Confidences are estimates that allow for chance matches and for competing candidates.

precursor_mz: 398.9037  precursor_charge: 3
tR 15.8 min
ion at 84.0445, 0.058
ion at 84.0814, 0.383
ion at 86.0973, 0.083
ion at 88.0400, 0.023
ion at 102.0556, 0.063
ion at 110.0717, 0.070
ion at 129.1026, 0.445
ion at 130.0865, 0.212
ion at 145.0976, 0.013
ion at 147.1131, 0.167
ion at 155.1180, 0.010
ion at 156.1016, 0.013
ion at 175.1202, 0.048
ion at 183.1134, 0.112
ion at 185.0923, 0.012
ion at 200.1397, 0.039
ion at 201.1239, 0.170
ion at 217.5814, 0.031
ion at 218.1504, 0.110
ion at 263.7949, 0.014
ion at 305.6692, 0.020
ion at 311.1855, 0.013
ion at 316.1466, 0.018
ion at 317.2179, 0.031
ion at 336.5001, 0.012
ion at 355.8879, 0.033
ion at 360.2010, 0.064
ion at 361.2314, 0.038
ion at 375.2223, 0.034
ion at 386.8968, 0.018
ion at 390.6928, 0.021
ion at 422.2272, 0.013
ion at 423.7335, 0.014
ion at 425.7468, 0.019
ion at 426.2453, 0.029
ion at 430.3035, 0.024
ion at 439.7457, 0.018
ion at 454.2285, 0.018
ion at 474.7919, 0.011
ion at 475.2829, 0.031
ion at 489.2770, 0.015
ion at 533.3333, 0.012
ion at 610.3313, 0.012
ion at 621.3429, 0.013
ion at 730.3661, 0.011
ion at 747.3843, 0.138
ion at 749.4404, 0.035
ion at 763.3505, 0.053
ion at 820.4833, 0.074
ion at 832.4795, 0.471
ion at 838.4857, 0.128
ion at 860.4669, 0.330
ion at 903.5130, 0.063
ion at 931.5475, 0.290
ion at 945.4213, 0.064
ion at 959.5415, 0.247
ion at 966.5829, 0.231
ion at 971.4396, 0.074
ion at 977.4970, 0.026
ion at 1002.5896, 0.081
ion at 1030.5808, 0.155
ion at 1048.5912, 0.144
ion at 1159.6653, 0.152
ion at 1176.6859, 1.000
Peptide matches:
  EVKDRHLVAK - very strong
PTMs: none
Molecular formula: C52H91N17O15
Theoretical neutral mass: 1193.6881 Da
Precursor mass error: +1.0 ppm
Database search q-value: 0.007
Protein: Glycerol-3-phosphate acyltransferase 4 (GPAT4, Q86UL3)
Location: 294-303
Species: Homo sapiens
Order taken from the database: D4-H6
Assigned peaks: 147.1131 y1+, 218.1504 y2+, 317.2179 y3+, 430.3035 y4+, 838.4857 y7+, 966.5829 y8+, 533.3333 y9++, 355.8879 y9+++, 439.7457 b7++, 489.2770 b8++, 1048.5912 b9+, 129.1026 y1-H2O+, 130.0865 y1-NH3+, 200.1397 y2-H2O+, 820.4833 y7-H2O+, 474.7919 y8-H2O++, 475.2829 y8-NH3++, 454.2285 b4-H2O+, 610.3313 b5-H2O+, 305.6692 b5-H2O++, 747.3843 b6-H2O+, 860.4669 b7-H2O+, 959.5415 b8-H2O+, 1030.5808 b9-H2O+, 102.0556 a1+, 201.1239 a2+, 84.0445 imm(E-H2O), 84.0814 imm(K-NH3), 86.0973 imm(L/I), 88.0400 imm(D), 110.0717 imm(H)

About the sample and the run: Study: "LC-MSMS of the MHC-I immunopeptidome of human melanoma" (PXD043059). Sample origin: Homo sapiens. Recorded for this sample: extract: MHC class I immunoprecipitated peptides. Digestion: none; peptides measured without protease treatment. Measurements were performed with orbitrap as the instrument.